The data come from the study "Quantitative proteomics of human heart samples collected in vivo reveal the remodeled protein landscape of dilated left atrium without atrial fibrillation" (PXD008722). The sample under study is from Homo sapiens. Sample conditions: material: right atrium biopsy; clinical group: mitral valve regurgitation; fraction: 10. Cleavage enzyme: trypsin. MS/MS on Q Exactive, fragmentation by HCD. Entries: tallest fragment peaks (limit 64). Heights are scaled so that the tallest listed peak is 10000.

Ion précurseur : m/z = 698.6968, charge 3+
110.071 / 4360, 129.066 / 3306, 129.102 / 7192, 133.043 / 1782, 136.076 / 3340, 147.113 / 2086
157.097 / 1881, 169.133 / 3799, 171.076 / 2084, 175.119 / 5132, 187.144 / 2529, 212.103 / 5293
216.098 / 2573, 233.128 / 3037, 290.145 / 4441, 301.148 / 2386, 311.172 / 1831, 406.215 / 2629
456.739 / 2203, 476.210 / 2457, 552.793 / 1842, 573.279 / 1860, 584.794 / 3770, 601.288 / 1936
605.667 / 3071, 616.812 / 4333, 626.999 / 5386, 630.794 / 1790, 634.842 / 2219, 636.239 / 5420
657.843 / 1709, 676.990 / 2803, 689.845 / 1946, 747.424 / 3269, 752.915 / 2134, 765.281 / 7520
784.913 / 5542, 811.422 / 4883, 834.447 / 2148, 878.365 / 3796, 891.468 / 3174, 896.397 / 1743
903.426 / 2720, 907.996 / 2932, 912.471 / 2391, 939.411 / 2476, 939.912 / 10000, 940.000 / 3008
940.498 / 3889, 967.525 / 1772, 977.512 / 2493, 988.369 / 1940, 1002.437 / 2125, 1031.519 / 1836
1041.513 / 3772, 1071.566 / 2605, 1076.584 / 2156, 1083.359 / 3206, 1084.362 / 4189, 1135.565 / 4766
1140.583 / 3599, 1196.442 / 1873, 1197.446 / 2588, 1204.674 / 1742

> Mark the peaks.
175.119 is y1 +R, 601.288 is y5, 301.148 is y5++, 811.422 is y7 +PL, 406.215 is y7++, 912.471 is y8 +T, 456.739 is y8++, 1041.513 is y9 +E, 1140.583 is y10 +V, 634.842 is y11++ +K, 784.913 is y14++ +SNV, 834.447 is y15++ +V, 891.468 is y16++ +N, 940.000 is y17++ +P, 626.999 is y17+++, 129.066 is b2 +GA, 216.098 is b3 +S, 747.424 is y7-CH4SO, 977.512 is y9-CH4SO, 1076.584 is y10-CH4SO, 1204.674 is y11-CH4SO, 752.915 is y14-CH4SO++, 907.996 is y17-CH4SO++, 311.172 is int. PNV, 110.071 is imm H, 940.498 is y17++ iso1

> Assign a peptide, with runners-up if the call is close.
GASPNVSNVKVETPLHM[Oxidation]AAR
Estimated confidence: high, 99%
Also possible: none close